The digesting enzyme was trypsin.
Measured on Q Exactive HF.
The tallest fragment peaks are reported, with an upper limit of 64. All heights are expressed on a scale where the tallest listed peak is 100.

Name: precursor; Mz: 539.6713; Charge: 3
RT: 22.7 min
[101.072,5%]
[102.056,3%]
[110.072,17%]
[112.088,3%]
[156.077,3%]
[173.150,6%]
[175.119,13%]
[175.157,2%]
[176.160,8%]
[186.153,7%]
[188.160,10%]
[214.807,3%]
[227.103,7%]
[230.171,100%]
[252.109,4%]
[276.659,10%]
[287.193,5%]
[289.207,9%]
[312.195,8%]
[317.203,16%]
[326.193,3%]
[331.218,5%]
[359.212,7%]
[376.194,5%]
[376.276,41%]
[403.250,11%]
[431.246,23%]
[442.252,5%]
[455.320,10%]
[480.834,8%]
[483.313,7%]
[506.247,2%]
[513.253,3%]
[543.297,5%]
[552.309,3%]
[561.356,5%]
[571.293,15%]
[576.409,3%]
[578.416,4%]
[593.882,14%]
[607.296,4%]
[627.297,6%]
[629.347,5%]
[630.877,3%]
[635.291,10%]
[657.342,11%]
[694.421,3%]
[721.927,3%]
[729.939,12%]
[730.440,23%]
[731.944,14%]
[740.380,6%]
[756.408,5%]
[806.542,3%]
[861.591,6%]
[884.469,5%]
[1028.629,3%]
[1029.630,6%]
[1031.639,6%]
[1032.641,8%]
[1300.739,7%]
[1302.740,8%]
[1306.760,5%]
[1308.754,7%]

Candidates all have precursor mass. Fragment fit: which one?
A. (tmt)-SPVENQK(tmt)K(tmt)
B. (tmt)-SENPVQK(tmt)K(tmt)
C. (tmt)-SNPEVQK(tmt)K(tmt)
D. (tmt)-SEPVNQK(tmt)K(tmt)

C, namely (tmt)-SNPEVQK(tmt)K(tmt). Matched b and y ions per candidate: 5 for A, 7 for B, 9 for C and 6 for D.

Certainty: high, 99%
Marked peaks: {"376.276": "y_1", "861.591": "y_3", "480.834": "y_4^2", "593.882": "y_6^2", "317.203": "b_1", "431.246": "b_2", "657.342": "b_4", "756.408": "b_5", "884.469": "b_6", "289.207": "a_1", "403.250": "a_2", "629.347": "a_4", "101.072": "immonium Q", "102.056": "immonium E", "230.171": "whole tag"}